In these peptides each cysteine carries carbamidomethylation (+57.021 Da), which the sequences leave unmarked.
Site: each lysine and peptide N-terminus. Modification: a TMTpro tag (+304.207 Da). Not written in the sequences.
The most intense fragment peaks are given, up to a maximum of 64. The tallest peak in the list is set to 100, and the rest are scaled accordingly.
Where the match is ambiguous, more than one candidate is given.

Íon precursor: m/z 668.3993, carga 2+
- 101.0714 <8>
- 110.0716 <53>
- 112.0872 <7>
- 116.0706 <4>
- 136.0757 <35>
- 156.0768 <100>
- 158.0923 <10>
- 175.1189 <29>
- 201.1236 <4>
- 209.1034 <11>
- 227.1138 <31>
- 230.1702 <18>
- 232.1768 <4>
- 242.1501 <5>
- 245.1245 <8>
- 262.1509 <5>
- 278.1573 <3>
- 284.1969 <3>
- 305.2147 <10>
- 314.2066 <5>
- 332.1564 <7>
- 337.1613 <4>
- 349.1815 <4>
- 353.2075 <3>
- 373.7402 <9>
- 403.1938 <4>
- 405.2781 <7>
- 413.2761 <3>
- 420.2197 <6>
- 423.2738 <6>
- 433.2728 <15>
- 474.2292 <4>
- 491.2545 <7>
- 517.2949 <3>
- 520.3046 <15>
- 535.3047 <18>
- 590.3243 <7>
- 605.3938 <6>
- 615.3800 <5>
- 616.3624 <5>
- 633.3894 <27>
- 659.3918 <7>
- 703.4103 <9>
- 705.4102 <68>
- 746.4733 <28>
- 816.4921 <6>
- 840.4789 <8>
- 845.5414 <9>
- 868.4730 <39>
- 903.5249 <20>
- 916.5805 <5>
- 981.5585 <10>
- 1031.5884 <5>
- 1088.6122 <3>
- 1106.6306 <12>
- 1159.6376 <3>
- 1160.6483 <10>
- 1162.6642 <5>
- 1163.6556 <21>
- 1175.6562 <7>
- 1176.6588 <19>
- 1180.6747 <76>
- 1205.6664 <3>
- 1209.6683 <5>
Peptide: QSIIVAASSR (confidence 0.99)
Modified residues: only the fixed ones
Theoretical neutral mass: 1334.7843 Da
Explained intensity: 33%
Order not shown by the fragments: none
Fragment matches:
mz,ion
101.0714,Q immonium
112.0872,R-NH3 immonium
158.0923,y1-NH3
175.1189,y1
242.1501,int(VAA)
245.1245,y2-NH3
262.1509,y2
284.1969,int(IVA)
305.2147,intact tag
314.2066,int(SII)
332.1564,y3-NH3
349.1815,y3
403.1938,y4-NH3
405.2781,a1
413.2761,int(SIIV)
420.2197,y4
433.2728,b1
474.2292,y5-NH3
491.2545,y5
520.3046,b2
590.3243,y6
605.3938,a3
615.3800,b3-H2O
616.3624,b3-NH3
633.3894,b3
659.3918,precursor-H2O(2+)
703.4103,y7
746.4733,b4
816.4921,y8
845.5414,b5
903.5249,y9
916.5805,b6

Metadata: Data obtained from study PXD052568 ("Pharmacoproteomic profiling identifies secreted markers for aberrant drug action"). Species: Homo sapiens. Sample details: strain: HepaRG. Enzyme: trypsin.